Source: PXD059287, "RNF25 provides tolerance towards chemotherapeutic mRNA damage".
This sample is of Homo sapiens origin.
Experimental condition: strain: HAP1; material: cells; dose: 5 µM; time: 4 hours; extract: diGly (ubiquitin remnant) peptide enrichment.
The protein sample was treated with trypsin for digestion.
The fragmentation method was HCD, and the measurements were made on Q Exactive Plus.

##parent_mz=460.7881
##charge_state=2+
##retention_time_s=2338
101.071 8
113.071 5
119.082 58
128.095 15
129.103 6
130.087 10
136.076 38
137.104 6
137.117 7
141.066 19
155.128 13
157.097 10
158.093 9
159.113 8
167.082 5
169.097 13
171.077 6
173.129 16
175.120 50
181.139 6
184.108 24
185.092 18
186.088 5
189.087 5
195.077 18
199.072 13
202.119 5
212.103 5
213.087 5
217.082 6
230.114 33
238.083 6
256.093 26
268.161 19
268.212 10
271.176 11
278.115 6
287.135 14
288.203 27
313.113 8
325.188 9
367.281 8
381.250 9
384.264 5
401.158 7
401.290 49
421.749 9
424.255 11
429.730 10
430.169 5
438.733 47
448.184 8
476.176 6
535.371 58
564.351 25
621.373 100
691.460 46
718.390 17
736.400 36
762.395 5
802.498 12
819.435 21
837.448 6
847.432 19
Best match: TQGVPAVLK(+8)
How sure: very strong, 99%
Alternatives: none close
Modified residues: a heavy SILAC label on K9
Molecular formula: C35[13C]6H73N9[15N]2O12
Calculated mass: 919.5582 Da
Backbone bonds with an ion: 6 of 8
Protein match: Host cell factor 1 (HCFC1, P51610)
Protein's organism: Homo sapiens
Residues the ladder does not order: T1-Q2, P5-A6
Peak annotations: {"Q immonium": 101.071, "y1-H2O": 137.117, "y1": 155.128, "a2": 202.119, "b2-H2O": 212.103, "b2-NH3": 213.087, "b2": 230.114, "y2": 268.212, "b3": 287.135, "y3": 367.281, "y5": 535.371, "y7": 691.460, "y8-NH3": 802.498}